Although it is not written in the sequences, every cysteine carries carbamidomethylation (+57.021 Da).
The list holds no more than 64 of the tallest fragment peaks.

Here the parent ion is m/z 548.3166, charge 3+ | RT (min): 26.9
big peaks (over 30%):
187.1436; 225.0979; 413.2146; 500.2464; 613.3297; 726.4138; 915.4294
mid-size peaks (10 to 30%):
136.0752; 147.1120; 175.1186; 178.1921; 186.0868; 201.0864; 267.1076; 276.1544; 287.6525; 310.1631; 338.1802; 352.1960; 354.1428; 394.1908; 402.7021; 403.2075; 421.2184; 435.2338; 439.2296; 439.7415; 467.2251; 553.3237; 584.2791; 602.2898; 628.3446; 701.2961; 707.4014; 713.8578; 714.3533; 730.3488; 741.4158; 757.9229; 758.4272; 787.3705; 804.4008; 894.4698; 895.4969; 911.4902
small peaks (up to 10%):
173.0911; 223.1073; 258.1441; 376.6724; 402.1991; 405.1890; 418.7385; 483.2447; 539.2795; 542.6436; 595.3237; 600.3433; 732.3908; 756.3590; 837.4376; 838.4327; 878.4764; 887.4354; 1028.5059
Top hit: KTTLALHHLSSGHLK, strong
Modifications: none
Theoretical neutral mass: 1641.9315 Da
Error: -2.1 ppm
Explained intensity: 12%
Bond coverage: 7 of 14
Measured neutral mass: 1641.928 Da
Order not shown by the fragments: T3-L4, A5-H7, S10-L14
Marked peaks: 147.1120 is y1, 439.7415 is y8^2, 542.6436 is precursor-NH3^3, 600.3433 is y11^2, 628.3446 is y6, 707.4014 is y13^2, 741.4158 is y7, 757.9229 is y14^2, 758.4272 is y14^2 13C, 878.4764 is y8

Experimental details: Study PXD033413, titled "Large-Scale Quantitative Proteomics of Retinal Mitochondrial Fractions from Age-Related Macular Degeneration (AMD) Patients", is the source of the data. This sample is of Homo sapiens origin. Experimental condition: material: retinal pigment epithelium, organelle-enriched fraction; clinical group: early AMD (Minnesota Grading System stage 2). Digestion of the proteins employed trypsin. These spectra were measured on Orbitrap Fusion Lumos.